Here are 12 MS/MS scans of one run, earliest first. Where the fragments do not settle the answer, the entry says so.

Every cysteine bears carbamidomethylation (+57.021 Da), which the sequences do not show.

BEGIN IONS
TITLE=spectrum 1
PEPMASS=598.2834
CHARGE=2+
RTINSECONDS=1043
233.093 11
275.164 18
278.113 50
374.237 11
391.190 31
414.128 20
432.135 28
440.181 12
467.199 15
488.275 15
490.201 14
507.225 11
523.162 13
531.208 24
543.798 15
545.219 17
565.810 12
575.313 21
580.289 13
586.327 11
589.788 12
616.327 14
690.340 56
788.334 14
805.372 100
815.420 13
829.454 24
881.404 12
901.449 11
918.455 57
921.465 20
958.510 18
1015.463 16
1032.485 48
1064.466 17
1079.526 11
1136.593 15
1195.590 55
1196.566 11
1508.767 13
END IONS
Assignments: 278.113 [b_2], 374.237 [y_3], 391.190 [b_3], 432.135 [internal DDSN], 488.275 [y_4], 575.313 [y_5], 690.340 [y_6], 788.334 [y_7-NH3], 805.372 [y_7], 918.455 [y_8], 1015.463 [y_9-NH3], 1032.485 [y_9]
Candidates:
1) YNIDDSNVKQ, 99%
Chemical formula: C50H78N14O20
Calculated mass: 1194.5517 Da
Precursor error: +0.5 ppm
Cleavages seen: 7 of 9
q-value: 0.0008

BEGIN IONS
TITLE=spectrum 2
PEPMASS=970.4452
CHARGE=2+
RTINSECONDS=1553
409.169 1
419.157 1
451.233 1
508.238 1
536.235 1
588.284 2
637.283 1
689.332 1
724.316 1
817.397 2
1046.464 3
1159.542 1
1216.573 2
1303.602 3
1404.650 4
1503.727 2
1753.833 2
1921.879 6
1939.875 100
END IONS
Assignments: 419.157 [b_4-H2O], 451.233 [y_3], 508.238 [a_5], 536.235 [b_5], 588.284 [y_4], 637.283 [b_6], 689.332 [y_5], 724.316 [b_7], 817.397 [y_6], 1046.464 [y_8], 1159.542 [y_9], 1216.573 [y_10], 1303.602 [y_11], 1404.650 [y_12], 1503.727 [y_13], 1753.833 [y_15], 1939.875 [p]
Candidates:
1) GESYVTSGINDQTHFER, 99%
Chemical formula: C82H122N24O31
Calculated mass: 1938.8708 Da
Precursor error: +2.6 ppm
Cleavages seen: 11 of 16
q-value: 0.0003

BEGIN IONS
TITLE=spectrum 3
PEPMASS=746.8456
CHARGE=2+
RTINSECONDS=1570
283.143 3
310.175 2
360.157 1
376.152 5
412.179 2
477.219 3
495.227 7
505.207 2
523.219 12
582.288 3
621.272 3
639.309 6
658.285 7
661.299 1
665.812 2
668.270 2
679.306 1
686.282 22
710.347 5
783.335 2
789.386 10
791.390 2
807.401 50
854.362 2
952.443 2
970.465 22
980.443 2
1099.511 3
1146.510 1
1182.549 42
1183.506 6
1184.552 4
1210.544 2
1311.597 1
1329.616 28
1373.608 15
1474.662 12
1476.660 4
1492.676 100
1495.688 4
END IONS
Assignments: 283.143 [a_2], 310.175 [y_2], 360.157 [internal FT[Dehydrated]E], 376.152 [internal T[Dehydrated]EY], 477.219 [y_9-NH3++], 495.227 [a_4], 505.207 [b_4-H2O], 523.219 [b_4], 582.288 [y_5], 639.309 [y_6], 658.285 [a_5], 668.270 [b_5-H2O], 686.282 [b_5], 710.347 [y_7], 783.335 [b_6], 789.386 [y_8-H2O], 807.401 [y_8], 970.465 [y_9], 1099.511 [y_10], 1182.549 [y_11], 1183.506 [b_11], 1311.597 [y_12-H2O], 1329.616 [y_12], 1492.676 [p]
Candidates:
1) YFT[Dehydrated]EYPAGSGQYK, 80%
2) YFTE[Dehydrated]YPAGSGQYK, 10%

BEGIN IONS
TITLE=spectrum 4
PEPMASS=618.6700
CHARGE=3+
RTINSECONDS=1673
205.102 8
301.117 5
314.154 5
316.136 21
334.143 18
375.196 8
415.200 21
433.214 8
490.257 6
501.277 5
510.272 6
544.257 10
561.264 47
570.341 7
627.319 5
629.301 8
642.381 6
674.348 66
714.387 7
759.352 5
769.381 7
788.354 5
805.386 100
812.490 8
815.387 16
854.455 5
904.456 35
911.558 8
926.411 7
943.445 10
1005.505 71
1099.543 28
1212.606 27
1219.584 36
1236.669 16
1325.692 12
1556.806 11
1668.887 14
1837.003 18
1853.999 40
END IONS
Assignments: 490.257 [y_4], 627.319 [y_5], 642.381 [b_6], 674.348 [b_13-NH3++], 769.381 [y_14-H2O++], 812.490 [b_8], 815.387 [y_7], 854.455 [b_16++], 911.558 [b_9], 926.411 [y_8-NH3], 943.445 [y_8], 1099.543 [y_10], 1212.606 [y_11], 1325.692 [y_12], 1668.887 [y_15], 1853.999 [p]
Candidates:
1) GKIETILGVQGMHQTNK, 70%
2) GKIETIIGVQGMHQTNK, 30%

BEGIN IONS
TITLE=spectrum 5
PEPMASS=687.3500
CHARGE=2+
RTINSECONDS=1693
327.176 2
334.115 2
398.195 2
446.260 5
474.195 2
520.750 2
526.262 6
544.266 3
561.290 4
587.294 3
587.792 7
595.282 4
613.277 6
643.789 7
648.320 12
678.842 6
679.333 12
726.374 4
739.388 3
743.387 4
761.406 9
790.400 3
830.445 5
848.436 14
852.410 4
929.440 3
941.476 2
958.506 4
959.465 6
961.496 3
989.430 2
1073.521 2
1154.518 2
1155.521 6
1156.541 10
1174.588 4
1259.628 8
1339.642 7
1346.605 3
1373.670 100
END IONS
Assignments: 446.260 [y_4], 526.262 [b_5], 544.266 [y_5-NH3], 561.290 [y_5], 587.294 [y_11++], 595.282 [b_6-H2O], 648.320 [y_6], 678.842 [p-NH3++], 726.374 [b_7], 743.387 [y_7-H2O], 761.406 [y_7], 848.436 [y_8], 959.465 [y_9-NH3], 1073.521 [y_10-NH3], 1156.541 [b_11]
Candidates:
1) SIT[Dehydrated]NQSLSDLDAK, 80%
2) S[Dehydrated]ITNQSLSDLDAK, 10%

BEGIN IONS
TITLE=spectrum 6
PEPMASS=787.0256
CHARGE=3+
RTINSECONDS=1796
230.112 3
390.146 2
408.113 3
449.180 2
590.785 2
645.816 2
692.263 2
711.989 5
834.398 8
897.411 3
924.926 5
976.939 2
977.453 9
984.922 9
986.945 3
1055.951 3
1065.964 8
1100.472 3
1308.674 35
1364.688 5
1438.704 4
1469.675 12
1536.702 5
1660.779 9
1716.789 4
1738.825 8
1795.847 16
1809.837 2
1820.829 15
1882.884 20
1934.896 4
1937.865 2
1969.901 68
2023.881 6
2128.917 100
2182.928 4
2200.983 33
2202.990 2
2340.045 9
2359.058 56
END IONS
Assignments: 230.112 [b_3], 390.146 [b_4], 645.816 [y_12++], 692.263 [b_8], 834.398 [y_15++], 976.939 [y_19-NH3++], 1738.825 [y_16], 1795.847 [y_17], 1882.884 [y_18], 1969.901 [y_19], 2200.983 [y_21], 2359.058 [p]
Candidates:
1) SAACSSGAMVFGDVNDKESEVAK, 90%
Chemical formula: C96H155N27O38S2
Calculated mass: 2358.0468 Da
Precursor error: +3.5 ppm
Cleavages seen: 8 of 22
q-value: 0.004

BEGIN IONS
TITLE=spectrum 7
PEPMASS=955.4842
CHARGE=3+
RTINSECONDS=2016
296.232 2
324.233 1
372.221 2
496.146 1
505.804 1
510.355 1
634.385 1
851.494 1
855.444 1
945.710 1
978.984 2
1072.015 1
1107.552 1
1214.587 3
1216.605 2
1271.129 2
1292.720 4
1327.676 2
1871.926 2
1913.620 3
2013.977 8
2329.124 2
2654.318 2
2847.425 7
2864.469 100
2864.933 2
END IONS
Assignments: 296.232 [a_3], 324.233 [b_3], 372.221 [y_4], 634.385 [b_6-H2O], 851.494 [b_8], 855.444 [y_17++], 978.984 [y_19++], 1214.587 [y_24++], 1271.129 [y_25++], 1292.720 [y_13], 1327.676 [y_26++], 2013.977 [y_20], 2654.318 [y_26], 2864.469 [p]
Candidates:
1) PLIITNAQGSCGCTVPTSPKEPIAPGAK, 90%
Chemical formula: C123H206N34O40S2
Calculated mass: 2863.4572 Da
Precursor error: -9.2 ppm
Cleavages seen: 8 of 27
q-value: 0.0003

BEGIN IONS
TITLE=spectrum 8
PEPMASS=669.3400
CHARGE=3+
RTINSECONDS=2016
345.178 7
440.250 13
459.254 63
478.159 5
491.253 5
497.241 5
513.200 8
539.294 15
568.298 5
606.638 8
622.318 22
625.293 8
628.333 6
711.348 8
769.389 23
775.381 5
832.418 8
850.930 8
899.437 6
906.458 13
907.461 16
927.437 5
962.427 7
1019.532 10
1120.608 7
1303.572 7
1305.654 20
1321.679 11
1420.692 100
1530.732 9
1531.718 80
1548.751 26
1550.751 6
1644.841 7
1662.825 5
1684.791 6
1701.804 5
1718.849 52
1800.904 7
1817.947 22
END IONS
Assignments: 345.178 [b_4], 440.250 [b_5-H2O], 459.254 [y_4], 568.298 [b_6-H2O], 622.318 [y_5], 769.389 [y_6], 850.930 [y_15-H2O++], 906.458 [y_7], 1019.532 [y_8], 1305.654 [y_11], 1420.692 [y_12], 1530.732 [b_14-NH3], 1531.718 [y_13-NH3], 1548.751 [y_13], 1701.804 [y_15-NH3], 1718.849 [y_15], 1800.904 [y_16-NH3], 1817.947 [y_16]
Candidates:
1) STVGLQN[Deamidated]GQTIHFYPTNK, 98%
Chemical formula: C89H136N24O29
Calculated mass: 2004.9905 Da
Precursor error: +3.8 ppm
Cleavages seen: 11 of 17
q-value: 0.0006

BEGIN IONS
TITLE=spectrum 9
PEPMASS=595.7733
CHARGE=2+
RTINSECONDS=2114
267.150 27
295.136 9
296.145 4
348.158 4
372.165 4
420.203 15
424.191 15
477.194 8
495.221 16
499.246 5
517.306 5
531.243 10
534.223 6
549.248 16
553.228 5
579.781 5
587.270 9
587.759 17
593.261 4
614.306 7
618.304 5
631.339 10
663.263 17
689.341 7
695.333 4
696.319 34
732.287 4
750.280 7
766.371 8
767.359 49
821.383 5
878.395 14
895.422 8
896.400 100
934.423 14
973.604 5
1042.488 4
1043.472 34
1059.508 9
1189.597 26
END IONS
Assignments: 267.150 [a_2], 348.158 [internal FEA], 420.203 [y_4], 424.191 [b_3], 477.194 [internal EAFE], 495.221 [b_4], 531.243 [y_5-H2O], 549.248 [y_5], 587.270 [p-NH3++], 696.319 [y_6], 767.359 [y_7], 878.395 [y_8-H2O], 896.400 [y_8], 1043.472 [y_9]
Candidates:
1) FFEAFEAN[Deamidated]SK, 90%
Chemical formula: C56H75N11O18
Calculated mass: 1189.5292 Da
Precursor error: +2.4 ppm
Cleavages seen: 6 of 9
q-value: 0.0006

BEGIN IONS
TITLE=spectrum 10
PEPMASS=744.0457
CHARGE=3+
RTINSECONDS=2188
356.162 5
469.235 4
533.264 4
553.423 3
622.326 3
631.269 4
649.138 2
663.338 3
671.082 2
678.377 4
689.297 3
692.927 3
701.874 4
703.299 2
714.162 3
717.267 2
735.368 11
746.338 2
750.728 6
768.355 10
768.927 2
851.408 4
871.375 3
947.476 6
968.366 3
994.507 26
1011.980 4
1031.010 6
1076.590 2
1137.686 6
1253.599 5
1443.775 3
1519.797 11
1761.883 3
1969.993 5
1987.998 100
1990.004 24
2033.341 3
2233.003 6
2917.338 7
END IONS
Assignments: none
Candidates: unidentified

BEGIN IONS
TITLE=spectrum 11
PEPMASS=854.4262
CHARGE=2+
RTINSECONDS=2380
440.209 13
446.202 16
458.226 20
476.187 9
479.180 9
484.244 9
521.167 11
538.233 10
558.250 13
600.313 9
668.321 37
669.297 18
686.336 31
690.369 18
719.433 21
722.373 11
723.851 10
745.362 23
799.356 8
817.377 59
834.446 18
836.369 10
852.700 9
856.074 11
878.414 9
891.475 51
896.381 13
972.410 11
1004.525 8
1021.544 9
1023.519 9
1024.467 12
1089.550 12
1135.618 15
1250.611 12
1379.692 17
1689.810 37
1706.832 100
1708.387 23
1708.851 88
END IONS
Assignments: 440.209 [b_4-H2O], 458.226 [b_4], 668.321 [b_6-H2O], 669.297 [b_6-NH3], 686.336 [b_6], 719.433 [y_7], 745.362 [y_14-H2O++], 799.356 [b_7-H2O], 817.377 [b_7], 834.446 [y_8], 891.475 [y_9], 972.410 [b_9-NH3], 1004.525 [y_10-H2O], 1135.618 [y_11], 1250.611 [y_12]
Candidates:
1) SLEQDLMGN[Deamidated]STTAVIK, 90%
Chemical formula: C71H122N18O28S
Calculated mass: 1706.8397 Da
Precursor error: -1.1 ppm
Cleavages seen: 6 of 15
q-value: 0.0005

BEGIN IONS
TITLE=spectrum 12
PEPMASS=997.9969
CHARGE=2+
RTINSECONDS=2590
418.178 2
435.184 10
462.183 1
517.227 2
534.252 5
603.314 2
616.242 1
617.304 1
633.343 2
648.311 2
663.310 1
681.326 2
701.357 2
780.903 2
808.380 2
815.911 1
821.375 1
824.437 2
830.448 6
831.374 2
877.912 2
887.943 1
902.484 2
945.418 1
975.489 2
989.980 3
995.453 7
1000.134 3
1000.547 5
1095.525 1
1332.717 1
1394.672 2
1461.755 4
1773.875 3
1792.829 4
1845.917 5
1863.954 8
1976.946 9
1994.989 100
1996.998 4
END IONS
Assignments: 435.184 [y_5], 517.227 [y_6-NH3], 534.252 [y_6], 603.314 [b_5], 663.310 [y_7-H2O], 681.326 [y_7], 780.903 [b_14++], 815.911 [b_15-NH3++], 824.437 [b_15++], 830.448 [b_7], 887.943 [b_17-NH3++], 995.453 [y_10], 1000.547 [b_9], 1461.755 [b_13], 1773.875 [b_17-H2O], 1845.917 [b_18-NH3], 1994.989 [p]
Candidates:
1) TKPEFNLAVGEQFVSGSAN, 90%
Chemical formula: C88H135N23O30
Calculated mass: 1993.9745 Da
Precursor error: +2.4 ppm
Cleavages seen: 7 of 18
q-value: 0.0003

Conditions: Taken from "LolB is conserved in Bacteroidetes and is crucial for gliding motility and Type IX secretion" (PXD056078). Origin (species): Flavobacterium johnsoniae. Outer membrane fractions of Flavobacterium johnsoniae wild type and lolA1 or lolB1 deletion strains grown in rich CYE medium were compared by label-free proteomics. The aim was to see which outer membrane proteins and lipoproteins, especially gliding and Type IX secretion components, depend on LolA1 and LolB1. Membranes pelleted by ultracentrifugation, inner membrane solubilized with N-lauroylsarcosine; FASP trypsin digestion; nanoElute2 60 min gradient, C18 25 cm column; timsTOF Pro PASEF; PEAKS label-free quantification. The sample was digested using trypsin. The spectra were recorded on timsTOF Pro.